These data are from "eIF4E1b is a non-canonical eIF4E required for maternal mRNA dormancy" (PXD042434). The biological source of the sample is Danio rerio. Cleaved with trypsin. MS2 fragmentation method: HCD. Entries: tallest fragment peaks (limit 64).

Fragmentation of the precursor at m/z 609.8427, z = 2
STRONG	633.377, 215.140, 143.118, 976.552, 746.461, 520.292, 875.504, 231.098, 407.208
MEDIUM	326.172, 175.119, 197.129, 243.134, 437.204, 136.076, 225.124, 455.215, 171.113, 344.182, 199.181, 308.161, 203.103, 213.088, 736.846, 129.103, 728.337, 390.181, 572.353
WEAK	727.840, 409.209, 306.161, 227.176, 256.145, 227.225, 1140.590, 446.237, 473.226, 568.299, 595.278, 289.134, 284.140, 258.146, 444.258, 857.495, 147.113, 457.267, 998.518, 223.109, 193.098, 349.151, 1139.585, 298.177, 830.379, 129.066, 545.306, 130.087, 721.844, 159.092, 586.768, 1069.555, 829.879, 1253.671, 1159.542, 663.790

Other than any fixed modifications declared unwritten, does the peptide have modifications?
No, none.

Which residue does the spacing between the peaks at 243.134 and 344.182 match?
The observed gap, 101.048, agrees with the residue mass of threonine (T), 101.048.

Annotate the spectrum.
175.119: y(1); 306.161: y(2); 407.208: y(3); 520.292: y(4); 633.377: y(5); 746.461: y(6); 875.504: y(7); 976.552: y(8); 243.134: b(2); 344.182: b(3); 473.226: b(4); 289.134: y(2)-NH3; 390.181: y(3)-NH3; 857.495: y(7)-H2O; 225.124: b(2)-H2O; 326.172: b(3)-H2O; 455.215: b(4)-H2O; 568.299: b(5)-H2O; 215.140: a(2); 199.181: internal IL-CO; 203.103: internal TE-CO; 213.088: internal TE-H2O; 227.176: internal IL; 231.098: internal TE; 457.267: internal LTEI

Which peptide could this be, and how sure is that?
ELTEILITMR
Conf.: 99%

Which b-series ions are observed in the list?
b2, b3 and b4.

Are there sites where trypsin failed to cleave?
None were missed.